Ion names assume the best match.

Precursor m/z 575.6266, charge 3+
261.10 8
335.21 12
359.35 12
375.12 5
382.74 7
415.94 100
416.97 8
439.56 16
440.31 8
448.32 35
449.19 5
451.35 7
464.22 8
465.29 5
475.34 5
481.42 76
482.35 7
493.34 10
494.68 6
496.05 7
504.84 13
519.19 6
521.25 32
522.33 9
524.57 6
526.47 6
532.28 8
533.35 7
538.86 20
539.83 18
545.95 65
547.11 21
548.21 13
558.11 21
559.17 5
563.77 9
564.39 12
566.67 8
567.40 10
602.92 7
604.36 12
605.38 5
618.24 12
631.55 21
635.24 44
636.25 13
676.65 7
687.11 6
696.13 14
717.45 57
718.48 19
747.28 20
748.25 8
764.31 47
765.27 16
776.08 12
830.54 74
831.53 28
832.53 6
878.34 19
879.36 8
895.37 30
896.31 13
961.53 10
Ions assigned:
261.10  y4++
335.21  y2
382.74  y6++
415.94  b5++
448.32  y7++
464.22  y3
481.42  b6++
504.84  y8++
521.25  y4
522.33  y4 13C
545.95  b7++
602.92  b8++
604.36  b3
605.38  b3 13C
618.24  y5-NH3
631.55  b9++
635.24  y5
636.25  y5 13C
696.13  b10++
717.45  b4
718.48  b4 13C
747.28  y6-NH3
748.25  y6-NH3 13C
764.31  y6
765.27  y6 13C
776.08  b11++
830.54  b5
831.53  b5 13C
878.34  y7-NH3
879.36  y7-NH3 13C
895.37  y7
896.31  y7 13C
961.53  b6
Match: (+304.21)-ALDLLMENGEC(+57.02)R, near certain, 99%
Chemical formula: C65[13C]7H122N18[15N]2O24S2
Theoretical neutral mass: 1723.8558 Da
Intensity explained: 75%
Bond coverage: 9 of 11
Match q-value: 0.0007
From protein: Succinate dehydrogenase [ubiquinone] flavoprotein subunit, mitochondrial (SDHA, P31040)
Organism: Homo sapiens
Stretches of unproven order: A1-D3

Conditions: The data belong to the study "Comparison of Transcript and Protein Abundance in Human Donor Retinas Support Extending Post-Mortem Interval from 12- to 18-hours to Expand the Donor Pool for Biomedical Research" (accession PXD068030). Taxon: Homo sapiens. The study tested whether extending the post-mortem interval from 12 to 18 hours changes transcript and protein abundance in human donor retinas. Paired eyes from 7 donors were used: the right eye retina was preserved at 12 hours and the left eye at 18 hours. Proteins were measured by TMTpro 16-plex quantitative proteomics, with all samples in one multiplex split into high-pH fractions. The sample: material: retina (macular punch inferior to fovea); mixed in multiplex: post-mortem interval 12 h and 18 h, 7 donors; fraction: high pH fraction 23% acetonitrile. Digestion of the proteins employed trypsin. The spectra come from Orbitrap Eclipse, and fragmentation was by CID. Low-resolution MS/MS; allow 0.5 m/z on fragment masses.